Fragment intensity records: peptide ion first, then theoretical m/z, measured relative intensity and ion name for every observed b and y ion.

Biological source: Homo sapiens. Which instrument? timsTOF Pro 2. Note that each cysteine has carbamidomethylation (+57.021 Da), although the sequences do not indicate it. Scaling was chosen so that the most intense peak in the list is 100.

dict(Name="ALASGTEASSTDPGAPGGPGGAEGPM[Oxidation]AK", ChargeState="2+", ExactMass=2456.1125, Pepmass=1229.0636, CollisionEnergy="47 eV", peaks=[(701.346,100,"b8"),(776.361,32,"y8"),(788.378,66,"b9"),(875.411,76,"b10"),(976.458,45,"b11"),(1091.485,59,"b12"),(1141.531,63,"y13"),(1316.596,53,"b15")])

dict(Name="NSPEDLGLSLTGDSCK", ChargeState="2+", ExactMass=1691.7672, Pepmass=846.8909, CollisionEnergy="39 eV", peaks=[(509.202,25,"y4"),(543.205,66,"b5"),(656.289,65,"b6"),(667.272,56,"y6"),(713.310,73,"b7"),(780.356,45,"y7"),(826.394,45,"b8"),(867.388,50,"y8"),(913.426,78,"b9"),(980.472,79,"y9"),(1026.510,85,"b10"),(1037.493,100,"y10"),(1150.577,71,"y11"),(1265.604,7,"y12")])

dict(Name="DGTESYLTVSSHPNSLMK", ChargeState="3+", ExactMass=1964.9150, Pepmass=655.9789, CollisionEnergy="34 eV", peaks=[(274.103,90,"b3"),(278.153,60,"y2"),(391.237,58,"y3"),(478.269,79,"y4"),(500.748,71,"y9++"),(550.282,47,"y10++"),(592.312,98,"y5"),(600.806,62,"y11++"),(653.241,33,"b6"),(657.348,100,"y12++"),(689.365,77,"y6"),(738.879,52,"y13++"),(782.395,79,"y14++"),(826.424,43,"y7"),(846.917,54,"y15++"),(897.441,10,"y16++"),(966.441,84,"b9"),(1000.488,43,"y9"),(1099.556,39,"y10"),(1200.604,24,"y11")])

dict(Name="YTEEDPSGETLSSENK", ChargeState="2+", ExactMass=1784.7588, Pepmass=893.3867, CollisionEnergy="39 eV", peaks=[(265.118,33,"b2"),(390.198,21,"y3"),(394.161,27,"b3"),(477.230,28,"y4"),(523.203,42,"b4"),(564.262,65,"y5"),(638.230,100,"b5"),(677.346,25,"y6"),(735.283,13,"b6"),(778.394,34,"y7"),(822.315,23,"b7"),(879.337,23,"b8"),(907.437,31,"y8"),(964.458,60,"y9"),(1008.379,20,"b9"),(1051.490,38,"y10"),(1148.543,36,"y11"),(1222.511,15,"b11"),(1263.570,33,"y12")])